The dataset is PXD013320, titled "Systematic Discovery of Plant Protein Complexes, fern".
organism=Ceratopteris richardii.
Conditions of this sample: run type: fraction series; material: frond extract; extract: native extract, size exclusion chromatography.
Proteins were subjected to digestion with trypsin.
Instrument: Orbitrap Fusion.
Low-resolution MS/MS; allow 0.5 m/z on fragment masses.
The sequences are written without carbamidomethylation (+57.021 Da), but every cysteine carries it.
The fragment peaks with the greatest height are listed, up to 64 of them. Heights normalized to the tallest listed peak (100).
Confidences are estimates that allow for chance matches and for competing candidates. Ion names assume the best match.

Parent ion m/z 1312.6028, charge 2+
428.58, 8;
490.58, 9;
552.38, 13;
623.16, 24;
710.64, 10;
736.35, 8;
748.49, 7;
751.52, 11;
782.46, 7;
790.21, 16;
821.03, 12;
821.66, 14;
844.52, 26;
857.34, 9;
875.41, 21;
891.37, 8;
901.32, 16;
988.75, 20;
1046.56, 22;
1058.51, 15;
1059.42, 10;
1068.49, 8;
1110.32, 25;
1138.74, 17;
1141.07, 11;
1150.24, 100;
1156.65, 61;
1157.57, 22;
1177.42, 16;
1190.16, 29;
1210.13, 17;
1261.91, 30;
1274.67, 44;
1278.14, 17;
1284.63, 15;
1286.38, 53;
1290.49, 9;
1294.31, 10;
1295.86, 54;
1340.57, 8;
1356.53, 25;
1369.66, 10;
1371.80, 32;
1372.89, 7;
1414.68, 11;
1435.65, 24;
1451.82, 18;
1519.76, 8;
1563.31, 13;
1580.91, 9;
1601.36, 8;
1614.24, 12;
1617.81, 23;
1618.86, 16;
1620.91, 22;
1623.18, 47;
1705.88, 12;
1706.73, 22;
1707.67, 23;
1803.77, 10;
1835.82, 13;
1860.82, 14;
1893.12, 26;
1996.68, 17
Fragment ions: b5-18 (552.38), y7 (875.41), a7 (891.37), b7-18 (901.32), y8 (988.75), y10-18 (1138.74), y19^2+ (1150.24), y10 (1156.65), y10 M+1 (1157.57), y11 (1284.63), b11 (1340.57), y12 (1371.80), y12 M+1 (1372.89), b12-17 (1451.82), y15 (1705.88)
Matches:
1) EPVFPYWSSCSQPALYSSEVYK (prob. 90%)
Mods: only the fixed ones; Elemental formula: C122H170N26O37S; Monoisotopic mass: 2623.1941 Da; Mass error: -1.2 ppm; Bond coverage: 7 of 21; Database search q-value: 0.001; Precursor neutral mass: 2623.191 Da; Order taken from the database: E1-V3, F4-W7, S8-C10, P13-A14, Y16-K22